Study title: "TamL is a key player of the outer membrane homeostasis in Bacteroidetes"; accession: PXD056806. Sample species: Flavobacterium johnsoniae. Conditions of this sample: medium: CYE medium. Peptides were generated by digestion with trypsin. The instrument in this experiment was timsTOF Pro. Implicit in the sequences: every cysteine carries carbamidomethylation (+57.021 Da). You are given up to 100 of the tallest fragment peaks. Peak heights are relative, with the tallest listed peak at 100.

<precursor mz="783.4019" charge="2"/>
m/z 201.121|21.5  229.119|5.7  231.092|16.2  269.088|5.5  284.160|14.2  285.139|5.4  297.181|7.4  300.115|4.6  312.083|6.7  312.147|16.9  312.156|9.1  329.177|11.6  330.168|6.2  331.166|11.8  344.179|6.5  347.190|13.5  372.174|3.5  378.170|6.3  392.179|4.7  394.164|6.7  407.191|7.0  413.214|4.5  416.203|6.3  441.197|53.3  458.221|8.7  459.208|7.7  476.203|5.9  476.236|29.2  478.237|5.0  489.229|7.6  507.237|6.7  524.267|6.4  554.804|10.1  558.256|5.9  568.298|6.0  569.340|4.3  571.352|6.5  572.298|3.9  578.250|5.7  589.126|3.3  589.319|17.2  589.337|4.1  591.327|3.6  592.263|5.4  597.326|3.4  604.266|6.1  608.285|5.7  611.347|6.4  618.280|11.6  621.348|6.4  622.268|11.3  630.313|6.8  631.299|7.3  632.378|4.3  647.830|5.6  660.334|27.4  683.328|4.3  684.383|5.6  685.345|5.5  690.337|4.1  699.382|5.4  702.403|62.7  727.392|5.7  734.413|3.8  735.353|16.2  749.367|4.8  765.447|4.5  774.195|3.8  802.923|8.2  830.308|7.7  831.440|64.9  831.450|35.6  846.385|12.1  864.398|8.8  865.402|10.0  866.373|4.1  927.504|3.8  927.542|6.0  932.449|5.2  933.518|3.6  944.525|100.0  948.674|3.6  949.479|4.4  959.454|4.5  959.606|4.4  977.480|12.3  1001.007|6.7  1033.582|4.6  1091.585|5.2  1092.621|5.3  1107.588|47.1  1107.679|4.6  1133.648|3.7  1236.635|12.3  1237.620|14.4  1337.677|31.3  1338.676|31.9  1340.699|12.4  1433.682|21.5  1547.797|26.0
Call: DLTEYLELLEEAK (confidence 99%)
Modifications: none | Elemental formula: C70H112N14O26 | Monoisotopic mass: 1564.7872 Da | Precursor error: +1.3 ppm | Matched intensity: 54% | Bond coverage: 9 of 12 | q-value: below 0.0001 | Protein match: Threonine--tRNA ligase (thrS, A5FP01) | Neutral mass: 1564.789 Da | Order not shown by the fragments: D1-L2, E11-K13
Labelled peaks:
347.190	y3
476.236	y4
589.319	y5
702.403	y6
831.450	y7
944.525	y8
1107.588	y9
1236.635	y10
1337.677	y11
229.119	b2
330.168	b3
459.208	b4
622.268	b5
735.353	b6
864.398	b7
977.480	b8
329.177	y3-H2O
458.221	y4-H2O
572.298	y5-NH3
684.383	y6-H2O
927.504	y8-NH3
660.334	y11-H2O^2
312.156	b3-H2O
441.197	b4-H2O
604.266	b5-H2O
846.385	b7-H2O
959.454	b8-H2O
201.121	a2
344.179	internal LTE
372.174	internal LEE
394.164	internal TEY
1338.676	y11 iso1